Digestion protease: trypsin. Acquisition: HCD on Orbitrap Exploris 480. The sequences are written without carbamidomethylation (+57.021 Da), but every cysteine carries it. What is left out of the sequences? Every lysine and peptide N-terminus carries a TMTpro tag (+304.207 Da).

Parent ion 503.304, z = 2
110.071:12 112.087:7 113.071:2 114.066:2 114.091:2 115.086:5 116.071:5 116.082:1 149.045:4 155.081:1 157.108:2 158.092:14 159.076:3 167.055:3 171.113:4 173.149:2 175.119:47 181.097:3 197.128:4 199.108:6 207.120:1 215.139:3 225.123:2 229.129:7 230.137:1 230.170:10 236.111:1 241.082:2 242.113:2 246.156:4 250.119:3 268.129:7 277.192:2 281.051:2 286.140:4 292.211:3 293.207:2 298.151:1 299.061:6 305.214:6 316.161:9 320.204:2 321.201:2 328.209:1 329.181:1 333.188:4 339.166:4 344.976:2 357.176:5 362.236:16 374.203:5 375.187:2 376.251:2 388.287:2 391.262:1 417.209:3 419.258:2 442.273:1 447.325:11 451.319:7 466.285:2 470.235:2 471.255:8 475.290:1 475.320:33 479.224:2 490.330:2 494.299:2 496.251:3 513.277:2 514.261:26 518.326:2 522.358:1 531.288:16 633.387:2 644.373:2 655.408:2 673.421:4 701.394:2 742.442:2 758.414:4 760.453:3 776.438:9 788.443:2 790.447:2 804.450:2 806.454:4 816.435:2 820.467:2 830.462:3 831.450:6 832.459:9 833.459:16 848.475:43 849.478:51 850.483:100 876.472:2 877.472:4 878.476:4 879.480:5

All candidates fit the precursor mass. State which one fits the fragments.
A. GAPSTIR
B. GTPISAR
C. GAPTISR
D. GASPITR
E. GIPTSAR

GIPTSAR, listed as E. The counts of b and y ions that match are 3 for A, 7 for B, 3 for C, 3 for D and 9 for E.

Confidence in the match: fairly high
Matched peaks: y1 = 175.119 | b2 = 475.320 | y5-NH3 = 514.261 | b1 = 362.236 | y5 = 531.288 | y1-NH3 = 158.092 | a2 = 447.325 | y3-NH3 = 316.161 | immonium R-NH3 = 112.087 | internal-PTS-H2O = 268.129 | y2-NH3 = 229.129 | cleaved tag = 305.214 | internal-PTSA = 357.176 | y2 = 246.156 | b4 = 673.421 | internal-PTS = 286.140 | y3 = 333.188 | b5 = 760.453 | y4-NH3 = 417.209 | b5-H2O = 742.442 | b4-H2O = 655.408 | y6 = 644.373 | y1-H2O = 157.108 | p-H2O++ = 494.299 | y5-H2O = 513.277